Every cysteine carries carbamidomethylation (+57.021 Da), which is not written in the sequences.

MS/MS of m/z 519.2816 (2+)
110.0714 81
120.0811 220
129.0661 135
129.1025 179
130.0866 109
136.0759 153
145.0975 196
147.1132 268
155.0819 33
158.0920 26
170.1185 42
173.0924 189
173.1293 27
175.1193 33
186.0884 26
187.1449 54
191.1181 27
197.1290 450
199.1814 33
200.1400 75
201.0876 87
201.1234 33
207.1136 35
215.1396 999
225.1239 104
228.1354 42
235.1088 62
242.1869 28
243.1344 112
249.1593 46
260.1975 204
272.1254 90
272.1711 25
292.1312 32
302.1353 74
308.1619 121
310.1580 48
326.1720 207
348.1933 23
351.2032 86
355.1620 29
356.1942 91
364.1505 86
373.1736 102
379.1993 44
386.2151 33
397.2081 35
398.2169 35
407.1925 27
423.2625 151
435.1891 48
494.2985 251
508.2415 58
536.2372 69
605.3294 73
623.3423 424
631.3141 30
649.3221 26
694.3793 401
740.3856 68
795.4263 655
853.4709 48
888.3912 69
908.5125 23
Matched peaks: {"y1": 147.11, "y2": 260.20, "y3": 423.26, "y4": 494.30, "y5": 623.34, "y6": 694.38, "y7": 795.43, "y7(2+)": 398.22, "y8": 908.51, "b2": 243.13, "y1-H2O": 129.10, "y1-NH3": 130.09, "y2-H2O": 242.19, "y5-H2O": 605.33, "b2-H2O": 225.12, "b3-H2O": 326.17, "b4-H2O": 397.21, "a2": 215.14, "int(TA-CO)": 145.10, "int(TA-H2O)": 155.08, "int(TA)": 173.09, "int(AE)": 201.09, "int(AY-CO)": 207.11, "int(AY)": 235.11, "int(AEA)": 272.13, "int(TAE)": 302.14, "int(AYL)": 348.19, "int(EAY)": 364.15, "int(TAEA)": 373.17, "int(AEAY)": 435.19, "Imm-Y": 136.08}
Leading candidate: EITAEAYLK (99%)
Error: +4.4 ppm
Explained intensity: 71%
Neutral mass: 1036.549 Da

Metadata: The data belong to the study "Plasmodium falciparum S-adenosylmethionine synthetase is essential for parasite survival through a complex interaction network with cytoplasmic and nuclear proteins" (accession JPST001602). Conditions of this sample: organism: Plasmodium falciparum; strain: NF54; extract: streptavidin pull-down of biotinylated proteins; method: nanoLC-MS/MS Orbitrap Exploris 480 DDA positive mode. The digestion used trypsin. Ions fragmented via HCD.